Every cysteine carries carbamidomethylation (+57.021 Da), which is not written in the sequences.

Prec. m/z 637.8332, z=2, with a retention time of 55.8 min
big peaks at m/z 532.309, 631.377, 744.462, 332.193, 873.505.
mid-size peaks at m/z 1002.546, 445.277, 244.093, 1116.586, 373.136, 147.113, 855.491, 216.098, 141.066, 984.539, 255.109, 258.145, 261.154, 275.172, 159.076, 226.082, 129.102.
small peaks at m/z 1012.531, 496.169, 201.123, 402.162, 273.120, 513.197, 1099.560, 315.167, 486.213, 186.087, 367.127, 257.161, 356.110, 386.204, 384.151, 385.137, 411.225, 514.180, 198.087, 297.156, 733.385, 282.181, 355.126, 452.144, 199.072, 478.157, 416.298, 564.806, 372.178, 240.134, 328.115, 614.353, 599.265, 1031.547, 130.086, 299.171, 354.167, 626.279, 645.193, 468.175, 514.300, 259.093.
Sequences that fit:
1. GTNEELVSIGQK | 99%
PTMs: none | Intensity explained: 88% | Bond coverage: 10 of 11 | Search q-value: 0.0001 | Observed mass: 1273.652 Da
Labelled peaks:
- 147.113: y1
- 275.172: y2
- 332.193: y3
- 445.277: y4
- 532.309: y5
- 631.377: y6
- 744.462: y7
- 873.505: y8
- 1002.546: y9
- 1116.586: y10
- 159.076: b2
- 273.120: b3
- 402.162: b4
- 129.102: y1-H2O
- 130.086: y1-NH3
- 257.161: y2-H2O
- 258.145: y2-NH3
- 315.167: y3-NH3
- 514.300: y5-H2O
- 614.353: y6-NH3
- 855.491: y8-H2O
- 984.539: y9-H2O
- 1099.560: y10-NH3
- 141.066: b2-H2O
- 255.109: b3-H2O
- 384.151: b4-H2O
- 385.137: b4-NH3
- 513.197: b5-H2O
- 514.180: b5-NH3
- 626.279: b6-H2O
- 186.087: GQ internal
- 198.087: TN-H2O internal
- 201.123: SI internal
- 216.098: TN internal
- 226.082: NE-H2O internal
- 244.093: NE internal
- 259.093: EE internal
- 299.171: IGQ internal
- 354.167: EEL-H2O internal
- 355.126: NEE-H2O internal
- 372.178: EEL internal
- 373.136: NEE internal
- 386.204: SIGQ internal

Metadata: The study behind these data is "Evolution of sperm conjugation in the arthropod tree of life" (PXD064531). Sample conditions: organism: Cuerna striata; material: spermatostyles (pooled from several males); extract: SDS-PAGE gel slice, in-gel tryptic digest; fraction: gel slice 3. The peptides result from digestion with trypsin. The instrument was Orbitrap Fusion Lumos.